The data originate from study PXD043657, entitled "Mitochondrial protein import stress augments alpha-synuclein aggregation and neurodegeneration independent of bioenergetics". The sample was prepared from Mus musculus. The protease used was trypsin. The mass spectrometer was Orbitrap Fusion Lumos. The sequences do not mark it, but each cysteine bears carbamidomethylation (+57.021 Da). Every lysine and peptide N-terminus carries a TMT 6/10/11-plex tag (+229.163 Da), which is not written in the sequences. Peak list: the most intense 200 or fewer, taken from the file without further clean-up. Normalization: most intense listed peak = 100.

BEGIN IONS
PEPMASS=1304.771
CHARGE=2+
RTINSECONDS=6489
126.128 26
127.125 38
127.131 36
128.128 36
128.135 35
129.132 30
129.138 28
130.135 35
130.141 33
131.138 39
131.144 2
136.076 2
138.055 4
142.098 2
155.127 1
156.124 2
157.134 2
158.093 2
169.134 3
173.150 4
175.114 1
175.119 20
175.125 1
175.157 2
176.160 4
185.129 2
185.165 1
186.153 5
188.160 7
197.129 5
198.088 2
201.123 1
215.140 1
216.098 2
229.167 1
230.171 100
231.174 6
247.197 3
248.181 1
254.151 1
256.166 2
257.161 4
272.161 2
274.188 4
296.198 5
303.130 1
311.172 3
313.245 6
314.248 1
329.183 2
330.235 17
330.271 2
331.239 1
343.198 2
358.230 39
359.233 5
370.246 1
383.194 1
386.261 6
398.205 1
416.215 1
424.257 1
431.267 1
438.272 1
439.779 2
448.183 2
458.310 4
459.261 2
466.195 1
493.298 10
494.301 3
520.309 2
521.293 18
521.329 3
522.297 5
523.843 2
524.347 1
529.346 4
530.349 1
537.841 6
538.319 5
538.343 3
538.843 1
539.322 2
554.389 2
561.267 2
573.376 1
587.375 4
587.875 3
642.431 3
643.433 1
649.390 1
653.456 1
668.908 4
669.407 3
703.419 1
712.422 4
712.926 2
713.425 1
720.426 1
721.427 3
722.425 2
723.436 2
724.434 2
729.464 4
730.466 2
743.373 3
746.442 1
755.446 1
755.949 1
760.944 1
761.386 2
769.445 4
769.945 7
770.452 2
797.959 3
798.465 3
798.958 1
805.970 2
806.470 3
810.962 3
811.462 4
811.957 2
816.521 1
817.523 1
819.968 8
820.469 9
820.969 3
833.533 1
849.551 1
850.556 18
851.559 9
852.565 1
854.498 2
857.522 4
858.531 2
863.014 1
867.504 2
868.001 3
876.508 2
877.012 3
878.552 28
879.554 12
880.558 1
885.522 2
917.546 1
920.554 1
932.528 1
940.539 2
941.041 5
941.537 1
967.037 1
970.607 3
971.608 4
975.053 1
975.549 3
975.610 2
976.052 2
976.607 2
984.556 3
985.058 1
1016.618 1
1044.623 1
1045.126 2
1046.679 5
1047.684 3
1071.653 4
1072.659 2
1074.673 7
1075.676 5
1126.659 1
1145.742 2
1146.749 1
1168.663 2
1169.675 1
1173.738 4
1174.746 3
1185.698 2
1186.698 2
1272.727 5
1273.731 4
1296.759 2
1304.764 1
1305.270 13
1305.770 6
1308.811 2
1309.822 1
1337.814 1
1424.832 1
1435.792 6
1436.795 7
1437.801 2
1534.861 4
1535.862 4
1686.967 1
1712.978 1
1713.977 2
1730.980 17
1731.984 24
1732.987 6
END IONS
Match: QYKPVVYSNTIQSLAAIVR [confident]
Elemental formula: C114[13C]8H200N28[15N]2O32 | Calculated mass: 2607.5154 Da | Explained intensity: 82% | Backbone bonds with an ion: 17 of 18 | From protein: Guanine nucleotide-binding protein G(o) subunit alpha (Gnao1, P18872) | Protein positions: 68-86 | Taxon: Mus musculus | Neutral mass: 2607.527 Da
Peak annotations:
| m/z | ion |
|---|---|
| 230.171 | whole tag |
| 358.230 | b_1 |
| 131.138 | reporter |
| 127.125 | reporter |
| 127.131 | reporter |
| 128.128 | reporter |
| 128.135 | reporter |
| 130.135 | reporter |
| 130.141 | reporter |
| 129.132 | reporter |
| 129.138 | reporter |
| 878.552 | b_3 |
| 126.128 | reporter |
| 1731.984 | y_16 iso1 |
| 175.119 | y_1 |
| 850.556 | a_3 |
| 521.293 | b_2 |
| 1730.980 | y_16 |
| 330.235 | a_1 |
| 879.554 | b_3 iso1 |
| 493.298 | a_2 |
| 820.469 | b_10^2 iso1 |
| 851.559 | a_3 iso1 |
| 819.968 | b_10^2 |
| 1436.795 | y_13 iso1 |
| 1074.673 | b_5 |
| 769.945 | b_9^2 iso1 |
| 1732.987 | y_16 iso2 |
| 231.174 | whole tag iso1 |
| 1435.792 | y_13 |
| 197.129 | int(PV) |
| 1046.679 | a_5 |
| 1272.727 | y_12 |
| 296.198 | int(PVV) |
| 522.297 | b_2 iso1 |
| 359.233 | b_1 iso1 |
| 1075.676 | b_5 iso1 |
| 257.161 | y_2-17 |
| 811.462 | b_10-17^2 |
| 1535.862 | y_14 iso1 |
| 729.464 | y_7 |
| 458.310 | y_4 |
| 529.346 | y_5 |
| 1173.738 | b_6 |
| 1071.653 | y_10 |
| 857.522 | y_8 |
| 769.445 | b_9^2 |
| 1534.861 | y_14 |
| 274.188 | y_2 |
| 1273.731 | y_12 iso1 |
| 810.962 | b_10-18^2 |
| 1047.684 | a_5 iso1 |
| 975.549 | b_13-17^2 |
| 169.134 | int(PV-28) |
| 1174.746 | b_6 iso1 |
| 642.431 | y_6 |
| 877.012 | b_11^2 iso1 |
| 521.329 | int(YK) |
| 970.607 | y_9 |
| 820.969 | b_10^2 iso2 |
| 868.001 | b_11-18^2 iso1 |
| 311.172 | int(NTI-18) |
| 494.301 | a_2 iso1 |
| 976.052 | b_13-17^2 iso1 |
| 876.508 | b_11^2 |
| 1713.977 | y_16-18 iso1 |
| 867.504 | b_11-18^2 |
| 1045.126 | y_17^2 iso1 |
| 343.198 | int(TIQ) |
| 216.098 | int(NT) |
| 272.161 | int(SLA) |
| 185.129 | int(LA) |
| 459.261 | int(PVVY) |
| 975.610 | b_4 |
| 256.166 | int(LAA) |
| 940.539 | b_12^2 |
| 158.093 | y_1-17 |
| 198.088 | int(NT-18) |
| 1437.801 | y_13 iso2 |
| 1186.698 | y_11 iso1 |
| 554.389 | int(KPV) |
| 157.134 | int(LA-28) |
| 770.452 | b_9^2 iso2 |
| 136.076 | Imm-Y |
| 1145.742 | a_6 |
| 858.531 | y_8 iso1 |
| 329.183 | int(NTI) |
| 730.466 | y_7 iso1 |
| 811.957 | b_10-17^2 iso1 |
| 1168.663 | y_11-17 |
| 1185.698 | y_11 |
| 976.607 | b_4 iso1 |
| 131.144 | reporter |
| 1072.659 | y_10 iso1 |
| 1146.749 | a_6 iso1 |
| 653.456 | int(KPVV) |
| 880.558 | b_3 iso2 |
| 1304.764 | precursor^2 |
| 466.195 | int(YSNT) |
| 370.246 | y_3-17 |
| 331.239 | a_1 iso1 |
| 530.349 | y_5 iso1 |
| 303.130 | int(SNT) |
| 201.123 | int(SL) |
| 643.433 | y_6 iso1 |
| 1169.675 | y_11-17 iso1 |
| 975.053 | b_13-18^2 |
| 1712.978 | y_16-18 |
| 1044.623 | y_17^2 |
| 215.140 | int(TI) |
| 254.151 | int(SLA-18) |
| 416.215 | int(SNTI) |
| 852.565 | a_3 iso2 |